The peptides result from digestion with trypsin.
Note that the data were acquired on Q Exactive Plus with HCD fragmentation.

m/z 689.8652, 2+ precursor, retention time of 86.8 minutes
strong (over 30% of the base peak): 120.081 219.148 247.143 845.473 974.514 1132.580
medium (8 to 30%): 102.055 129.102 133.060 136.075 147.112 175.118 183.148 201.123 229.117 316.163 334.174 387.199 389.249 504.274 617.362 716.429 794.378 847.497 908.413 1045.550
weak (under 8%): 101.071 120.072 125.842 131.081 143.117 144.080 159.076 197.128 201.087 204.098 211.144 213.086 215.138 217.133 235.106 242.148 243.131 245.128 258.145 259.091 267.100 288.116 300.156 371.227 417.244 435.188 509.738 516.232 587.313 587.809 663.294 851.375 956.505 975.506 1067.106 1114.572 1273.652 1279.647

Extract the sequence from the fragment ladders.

With m/z 689.8652 and charge 2+, the precursor has a neutral mass of 1377.716 Da.

y series (read from the C-terminus; start 19.018, water plus a proton):
y1 175.118: +156.100 = R
y3 389.249: +214.131 = a mass that would fit L/I + T
y4 504.274: +115.025 = D
y5 617.362: +113.088 = L/I
y6 716.429: +99.067 = V
y7 845.473: +129.044 = E
y8 974.514: +129.041 = E
y9 1045.550: +71.036 = A
y10 1132.580: +87.030 = S
y11 1279.647: +147.067 = F
Last y ion to whole peptide (MH+): 99.08 = V

b series, reading in from the N-terminus, initial value a proton (1.007):
b2 247.143: +246.136 = a mass that would fit F + V
b3 334.174: +87.031 = S
b? 663.294: +329.120 = unidentified residues

Result: VFSAEEVLD(214.131 Da)R, incomplete where a mass is shown. Leu and Ile weigh the same, so both are written L.

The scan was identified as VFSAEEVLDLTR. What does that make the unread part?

LT accounts for the 214.131 gap (calc. 214.132).
The peptide's calculated mass is 1377.714 Da.

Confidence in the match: almost certain, 99%
Matched peaks:
m/z 1132.580: y10
m/z 120.081: imm. F
m/z 219.148: a2
m/z 845.473: y7
m/z 247.143: b2
m/z 974.514: y8
m/z 617.362: y5
m/z 1045.550: y9
m/z 716.429: y6
m/z 504.274: y4
m/z 175.118: y1
m/z 201.123: int. EV-CO
m/z 229.117: int. EV
m/z 389.249: y3
m/z 334.174: b3
m/z 387.199: b4-H2O
m/z 102.055: imm. E
m/z 316.163: b3-H2O
m/z 215.138: int. LT
m/z 159.076: int. SA
m/z 235.106: int. FS
m/z 956.505: y8-H2O
m/z 1279.647: y11
m/z 201.087: int. AE
m/z 663.294: b6
m/z 288.116: int. SAE
m/z 1114.572: y10-H2O
m/z 197.128: int. LT-H2O
m/z 131.081: int. SA-CO
m/z 435.188: int. FSAE
m/z 259.091: int. EE